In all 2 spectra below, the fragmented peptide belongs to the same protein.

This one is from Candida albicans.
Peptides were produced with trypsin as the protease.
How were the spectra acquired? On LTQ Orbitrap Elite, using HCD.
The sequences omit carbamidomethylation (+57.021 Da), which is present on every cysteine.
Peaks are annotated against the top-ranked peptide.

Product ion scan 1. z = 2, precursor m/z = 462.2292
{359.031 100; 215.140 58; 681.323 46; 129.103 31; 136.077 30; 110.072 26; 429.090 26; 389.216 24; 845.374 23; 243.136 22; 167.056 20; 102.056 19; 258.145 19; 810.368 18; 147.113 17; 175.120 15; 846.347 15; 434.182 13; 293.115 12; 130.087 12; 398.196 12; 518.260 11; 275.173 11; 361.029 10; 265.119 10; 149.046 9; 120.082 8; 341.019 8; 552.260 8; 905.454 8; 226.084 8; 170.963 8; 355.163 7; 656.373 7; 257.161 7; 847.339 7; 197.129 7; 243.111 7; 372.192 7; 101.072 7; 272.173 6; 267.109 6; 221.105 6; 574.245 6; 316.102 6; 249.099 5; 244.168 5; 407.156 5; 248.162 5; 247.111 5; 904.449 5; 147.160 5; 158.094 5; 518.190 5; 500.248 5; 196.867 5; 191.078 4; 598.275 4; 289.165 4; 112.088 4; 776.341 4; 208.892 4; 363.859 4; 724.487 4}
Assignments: Imm-Q = 101.07; Imm-E = 102.06; y(1)-18 = 129.10; y(1)-17 = 130.09; Imm-Y = 136.08; y(1) = 147.11; a(2) = 215.14; b(2) = 243.14; y(2)-18 = 257.16; y(2)-17 = 258.15; y(2) = 275.17; y(3)-17 = 372.19; y(3) = 389.22; YEN internal = 407.16; y(4)-18 = 500.25; y(4) = 518.26; y(5) = 681.32; y(6) = 810.37
Possible peptides:
#1 LEYENQK - confident

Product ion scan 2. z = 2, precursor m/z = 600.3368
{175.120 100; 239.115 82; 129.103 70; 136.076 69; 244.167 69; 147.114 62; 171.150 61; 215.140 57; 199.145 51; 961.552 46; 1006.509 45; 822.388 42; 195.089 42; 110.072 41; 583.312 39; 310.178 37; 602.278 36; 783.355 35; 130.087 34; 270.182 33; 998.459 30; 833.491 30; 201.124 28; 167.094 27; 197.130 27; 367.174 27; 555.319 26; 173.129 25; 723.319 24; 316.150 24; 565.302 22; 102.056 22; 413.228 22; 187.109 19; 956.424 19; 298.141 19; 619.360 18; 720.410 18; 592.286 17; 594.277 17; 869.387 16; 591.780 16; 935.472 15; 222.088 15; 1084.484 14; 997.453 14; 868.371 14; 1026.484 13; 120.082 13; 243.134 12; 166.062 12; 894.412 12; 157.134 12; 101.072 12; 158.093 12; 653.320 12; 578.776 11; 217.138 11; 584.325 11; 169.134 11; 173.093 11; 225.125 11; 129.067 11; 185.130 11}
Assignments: Imm-Q = 101.07; Imm-H = 110.07; Imm-Y = 136.08; y(1)-17 = 158.09; y(1) = 175.12; b(2) = 239.12; b(3) = 367.17; y(5) = 619.36; y(6) = 720.41; y(7) = 833.49; y(8) = 961.55
Possible peptides:
#1 THQITPALYR - probable

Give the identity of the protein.
Cytochrome c oxidase assembly factor 3 (CAALFM_C701610WA, A0A1D8PQV7).

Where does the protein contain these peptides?
THQITPALYR (19-28), LEYENQK (82-88).

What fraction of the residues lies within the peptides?
17 of 88 residues, which is 19%.